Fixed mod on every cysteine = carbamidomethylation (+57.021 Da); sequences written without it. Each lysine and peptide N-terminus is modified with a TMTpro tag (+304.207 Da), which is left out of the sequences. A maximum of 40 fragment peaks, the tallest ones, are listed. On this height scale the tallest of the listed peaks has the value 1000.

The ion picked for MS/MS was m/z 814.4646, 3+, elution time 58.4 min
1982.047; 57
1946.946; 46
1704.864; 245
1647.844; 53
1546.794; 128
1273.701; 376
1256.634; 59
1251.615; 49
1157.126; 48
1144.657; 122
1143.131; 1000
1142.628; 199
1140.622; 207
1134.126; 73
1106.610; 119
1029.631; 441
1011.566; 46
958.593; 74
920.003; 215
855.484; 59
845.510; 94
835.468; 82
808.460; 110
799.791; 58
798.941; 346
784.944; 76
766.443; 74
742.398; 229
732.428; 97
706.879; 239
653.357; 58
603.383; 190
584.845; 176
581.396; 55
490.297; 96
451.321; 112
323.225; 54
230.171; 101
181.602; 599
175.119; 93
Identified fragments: 175.119 -> y1 +R; 490.297 -> y4 +LTT; 603.383 -> y5 +I; 732.428 -> y6 +E; 845.510 -> y7 +I; 958.593 -> y8 +L; 1029.631 -> y9 +A; 1144.657 -> y10 +D; 1273.701 -> y11 +E; 1546.794 -> y14 +GTD; 1647.844 -> y15 +T; 1704.864 -> y16 +G; 584.845 -> b6^2; 706.879 -> b8^2 +ED; 742.398 -> b9^2 +A; 798.941 -> b10^2 +L; 855.484 -> b11^2 +I; 920.003 -> b12^2 +E; 1134.126 -> b16^2; 808.460 -> precursor-18^3
Likeliest peptide: KGTGTDEDALIEILTTR
Probability correct: 99%
Modifications: only the fixed ones
Chemical formula: C93[13C]14H183N23[15N]4O36
Theoretical neutral mass: 2440.3670 Da
Error: +2.0 ppm
Share of listed intensity explained: 53%
Cleavages seen: 12 of 16
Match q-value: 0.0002
Source protein: Annexin A3 (Anxa3, O35639)
Species: Mus musculus
Precursor neutral mass: 2440.372 Da
Order not shown by the fragments: G4-D6, L14-T16

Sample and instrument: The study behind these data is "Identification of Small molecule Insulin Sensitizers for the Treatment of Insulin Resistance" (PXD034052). The sample is from Mus musculus. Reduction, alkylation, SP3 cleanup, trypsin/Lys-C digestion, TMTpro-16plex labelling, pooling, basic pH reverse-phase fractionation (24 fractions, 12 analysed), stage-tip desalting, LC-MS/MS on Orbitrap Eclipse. Recorded for this sample: multiplex: pooled TMTpro-16plex channels of mixed experimental conditions. Peptides were produced with trypsin as the protease. These are HCD spectra acquired on Orbitrap Eclipse.